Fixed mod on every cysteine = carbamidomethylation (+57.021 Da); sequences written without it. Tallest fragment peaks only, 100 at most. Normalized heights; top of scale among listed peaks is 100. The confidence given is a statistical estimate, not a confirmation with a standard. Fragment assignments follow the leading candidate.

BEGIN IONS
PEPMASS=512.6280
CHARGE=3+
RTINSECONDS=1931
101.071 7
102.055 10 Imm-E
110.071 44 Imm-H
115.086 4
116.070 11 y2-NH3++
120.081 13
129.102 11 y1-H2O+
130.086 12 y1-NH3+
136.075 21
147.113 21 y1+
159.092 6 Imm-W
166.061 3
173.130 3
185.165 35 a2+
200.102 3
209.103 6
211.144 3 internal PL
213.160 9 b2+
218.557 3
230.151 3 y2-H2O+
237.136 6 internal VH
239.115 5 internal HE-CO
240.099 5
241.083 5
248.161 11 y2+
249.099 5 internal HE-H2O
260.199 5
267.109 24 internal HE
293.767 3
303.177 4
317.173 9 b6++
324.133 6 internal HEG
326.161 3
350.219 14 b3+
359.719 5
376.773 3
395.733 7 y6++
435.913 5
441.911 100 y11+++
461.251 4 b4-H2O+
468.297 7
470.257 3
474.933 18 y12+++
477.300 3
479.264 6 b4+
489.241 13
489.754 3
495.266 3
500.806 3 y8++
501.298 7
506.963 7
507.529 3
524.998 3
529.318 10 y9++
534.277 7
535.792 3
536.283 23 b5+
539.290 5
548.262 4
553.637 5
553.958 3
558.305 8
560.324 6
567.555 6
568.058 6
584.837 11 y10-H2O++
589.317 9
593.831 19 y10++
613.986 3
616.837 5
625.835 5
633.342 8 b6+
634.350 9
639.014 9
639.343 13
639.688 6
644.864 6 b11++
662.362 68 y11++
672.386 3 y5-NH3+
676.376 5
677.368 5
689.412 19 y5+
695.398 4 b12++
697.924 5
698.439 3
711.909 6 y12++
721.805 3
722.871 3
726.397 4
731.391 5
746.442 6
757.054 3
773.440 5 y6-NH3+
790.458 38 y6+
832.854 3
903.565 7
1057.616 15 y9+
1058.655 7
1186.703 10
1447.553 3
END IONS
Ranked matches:
* LVHEGPLTWRVTK, probability 0.99
Mods: none; Chemical formula: C71H114N20O18; Monoisotopic mass: 1534.8620 Da; Share of listed intensity explained: 65%; Bonds covered: 10 of 12; Protein's organism: Homo sapiens

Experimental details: The specimen is from Homo sapiens. Protease: trypsin. Fragmentation by HCD.